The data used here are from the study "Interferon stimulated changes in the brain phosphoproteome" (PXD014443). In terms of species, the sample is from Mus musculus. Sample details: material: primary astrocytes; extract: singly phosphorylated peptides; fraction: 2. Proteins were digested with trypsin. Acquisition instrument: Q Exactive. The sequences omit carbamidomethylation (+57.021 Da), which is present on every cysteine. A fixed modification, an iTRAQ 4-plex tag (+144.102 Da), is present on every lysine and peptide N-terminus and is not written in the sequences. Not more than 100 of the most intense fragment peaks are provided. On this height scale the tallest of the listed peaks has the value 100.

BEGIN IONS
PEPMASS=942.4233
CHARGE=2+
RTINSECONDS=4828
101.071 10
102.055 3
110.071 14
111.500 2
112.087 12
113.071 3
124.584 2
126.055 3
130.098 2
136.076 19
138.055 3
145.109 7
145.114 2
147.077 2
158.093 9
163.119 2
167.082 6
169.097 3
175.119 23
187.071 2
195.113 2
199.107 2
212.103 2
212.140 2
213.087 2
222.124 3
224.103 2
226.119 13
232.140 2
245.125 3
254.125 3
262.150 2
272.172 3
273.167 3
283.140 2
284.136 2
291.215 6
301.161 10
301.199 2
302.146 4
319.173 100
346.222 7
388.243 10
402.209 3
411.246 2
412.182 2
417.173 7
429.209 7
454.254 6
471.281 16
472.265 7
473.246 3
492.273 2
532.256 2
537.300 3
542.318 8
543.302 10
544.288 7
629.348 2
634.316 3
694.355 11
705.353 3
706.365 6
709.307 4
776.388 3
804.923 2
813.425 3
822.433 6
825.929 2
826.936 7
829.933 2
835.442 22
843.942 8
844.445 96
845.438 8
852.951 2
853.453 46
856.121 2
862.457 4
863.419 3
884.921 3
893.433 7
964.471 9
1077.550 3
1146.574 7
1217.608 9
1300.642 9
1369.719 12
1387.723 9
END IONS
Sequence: SRT[Phospho]AS[Phospho]LTSAASIDGSR
Conf.: high, 90%
Runners-up: S[Phospho]RTAS[Phospho]LTSAASIDGSR - very low, 5%
Modifications: phosphorylation on T3 and phosphorylation on S5
Elemental formula: C66[13C]3H124N23[15N]O33P2
Theoretical neutral mass: 1882.8309 Da
Matched intensity: 37%
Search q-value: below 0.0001
Source protein: Protein NDRG2 (Ndrg2, Q9QYG0)
Position in protein: 328-343
Stretches of unproven order: T3-S5, S11-D13
Marked peaks, assuming the first: y1 = 175.119, y2 = 262.150, y3 = 319.173, y6 = 634.316, y7 = 705.353, y8 = 776.388, y9 = 863.419, y10 = 964.471, y11 = 1077.550, b1 = 232.140, b2 = 388.243, y1-NH3 = 158.093, y2-NH3 = 245.125, y3-H2O = 301.161, y3-NH3 = 302.146, y4-NH3 = 417.173, y12-H3PO4 = 1146.574, y13-H3PO4 = 1217.608, b3-H3PO4 = 471.281, b4-H3PO4 = 542.318, b5-H3PO4 = 709.307, prec-H3PO4++ = 893.433, imm(R-NH3) = 112.087, cleaved tag = 145.109